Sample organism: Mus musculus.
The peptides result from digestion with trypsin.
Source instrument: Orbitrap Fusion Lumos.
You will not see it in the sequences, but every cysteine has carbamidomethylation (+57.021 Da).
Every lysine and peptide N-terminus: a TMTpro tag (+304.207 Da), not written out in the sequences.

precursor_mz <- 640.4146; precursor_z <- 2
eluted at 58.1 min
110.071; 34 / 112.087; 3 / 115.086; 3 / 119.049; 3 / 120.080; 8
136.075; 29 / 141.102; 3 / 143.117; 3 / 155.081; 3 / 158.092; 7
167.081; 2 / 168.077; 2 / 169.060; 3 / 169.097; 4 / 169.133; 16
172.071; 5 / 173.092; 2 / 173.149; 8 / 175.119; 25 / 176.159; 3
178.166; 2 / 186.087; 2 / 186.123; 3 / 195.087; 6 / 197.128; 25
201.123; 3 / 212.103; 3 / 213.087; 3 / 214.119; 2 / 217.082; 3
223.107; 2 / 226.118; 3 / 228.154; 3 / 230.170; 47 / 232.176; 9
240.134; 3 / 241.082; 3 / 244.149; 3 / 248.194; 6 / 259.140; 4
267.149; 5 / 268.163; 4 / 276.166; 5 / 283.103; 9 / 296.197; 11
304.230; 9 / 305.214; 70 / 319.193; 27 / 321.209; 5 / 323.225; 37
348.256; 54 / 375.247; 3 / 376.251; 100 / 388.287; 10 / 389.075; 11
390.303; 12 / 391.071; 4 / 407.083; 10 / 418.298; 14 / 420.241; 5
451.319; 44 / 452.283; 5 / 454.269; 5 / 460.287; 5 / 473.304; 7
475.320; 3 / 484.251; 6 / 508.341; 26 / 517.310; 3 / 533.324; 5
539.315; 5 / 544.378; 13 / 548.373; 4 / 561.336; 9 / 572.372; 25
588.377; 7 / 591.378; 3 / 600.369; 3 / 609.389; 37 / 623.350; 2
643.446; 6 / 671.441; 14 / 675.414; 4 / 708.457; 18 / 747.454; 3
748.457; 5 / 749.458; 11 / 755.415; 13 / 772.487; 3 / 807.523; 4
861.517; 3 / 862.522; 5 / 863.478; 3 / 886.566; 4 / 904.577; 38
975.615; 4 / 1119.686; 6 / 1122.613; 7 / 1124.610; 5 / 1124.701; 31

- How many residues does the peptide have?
  7 residues.

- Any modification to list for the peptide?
  No modifications to list.

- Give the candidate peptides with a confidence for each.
  APVVTGK - 99%

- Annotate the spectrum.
  b1 (376.251) | cleaved tag (305.214) | a1 (348.256) | y1 (451.319) | y6 (904.577) | y3 (609.389) | y2 (508.341) | b3 (572.372) | y4 (708.457) | b4 (671.441) | a3 (544.378) | int. PVV (296.197) | b2 (473.304) | a4 (643.446) | y5 (807.523) | y6-H2O (886.566) | y3-H2O (591.378) | b5 (772.487)

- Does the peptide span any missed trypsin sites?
  Zero.

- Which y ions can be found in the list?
  y1, y2, y3, y4, y5 and y6.

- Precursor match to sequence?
  Calculation gives m/z 640.4151, hence an error of -0.8 ppm.

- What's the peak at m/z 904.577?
  m/z 904.577 is assigned as y6, that is, the last 6 residues (PVVTGK), charge 1+.